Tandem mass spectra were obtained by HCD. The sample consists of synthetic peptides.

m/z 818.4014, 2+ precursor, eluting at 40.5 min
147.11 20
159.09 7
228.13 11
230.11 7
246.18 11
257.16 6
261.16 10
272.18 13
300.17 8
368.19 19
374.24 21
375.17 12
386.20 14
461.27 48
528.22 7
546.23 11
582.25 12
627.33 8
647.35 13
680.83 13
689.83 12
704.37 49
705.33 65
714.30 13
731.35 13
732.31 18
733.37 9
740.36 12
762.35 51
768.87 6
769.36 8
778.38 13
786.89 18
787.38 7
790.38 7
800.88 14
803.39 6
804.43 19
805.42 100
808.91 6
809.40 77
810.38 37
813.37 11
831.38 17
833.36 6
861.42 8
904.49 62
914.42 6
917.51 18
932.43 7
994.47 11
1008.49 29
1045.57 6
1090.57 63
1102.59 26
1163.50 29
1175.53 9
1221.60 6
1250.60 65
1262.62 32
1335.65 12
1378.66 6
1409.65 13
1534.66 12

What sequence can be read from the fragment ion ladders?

The precursor ion (m/z 818.4014, charge 2+) has a neutral mass of 1634.788 Da.

y ladder from the C-terminus, baseline water + proton = 19.018:
y1 147.11: +128.09 = K
y2 246.18: +99.07 = V
y3 374.24: +128.06 = Q
y4 461.27: +87.03 = S
y5 647.35: +186.08 = W
y6 704.37: +57.02 = G
y7 805.42: +101.05 = T
y8 904.49: +99.07 = V
y9 1090.57: +186.08 = W
y10 1250.60: +160.03 = C(+57.02)
y11 1378.66: +128.06 = Q
Remainder from the last y ion to MH+: 257.14 = maybe A + W, or E + K, or R + T; order not shown

Series: b; read from: N-terminus; start: a proton (1.007):
b(n) 386.20: +385.19 = unidentified residues
b(n) 546.23: +160.03 = C(+57.02)
b(n) 732.31: +186.08 = W
b(n) 831.38: +99.07 = V
b(n) 932.43: +101.05 = T
b(n) 1175.53: +243.10 = maybe D + Q, or E + N, or G + W; order not shown

These singly charged ions give only part of the sequence: <257.14>QC[Carbamidomethyl]WVTGWSQVK.

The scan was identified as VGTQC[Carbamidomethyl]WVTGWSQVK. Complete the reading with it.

VGT weighs 257.138, for the gap of 257.14.
Peptide mass: 1634.788 Da (calculated).

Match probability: 99%
Peak annotations:
147.11: y1
159.09: Imm-W
228.13: int QV
230.11: int TQ
246.18: y2
368.19: b4-H2O
374.24: y3
386.20: b4
461.27: y4
528.22: b5-H2O
546.23: b5
647.35: y5
680.83: y11-H2O++
689.83: y11++
704.37: y6
714.30: b6-H2O
731.35: y12-H2O++
732.31: b6
740.36: y12++
768.87: y13++
769.36: y13++ 13C
803.39: a7
805.42: y7
809.40: precursor-H2O++
813.37: b7-H2O
831.38: b7
904.49: y8
914.42: b8-H2O
932.43: b8
1090.57: y9
1175.53: b10
1250.60: y10
1378.66: y11
Probably mixed in: WINNVFQC[Carbamidomethyl]GQAGIK, charge 2, m/z 817.91; its peaks: b2 300.17, b5 627.33, y7 733.37, y8 861.42, y9 1008.49, y11 1221.60, y12 1335.65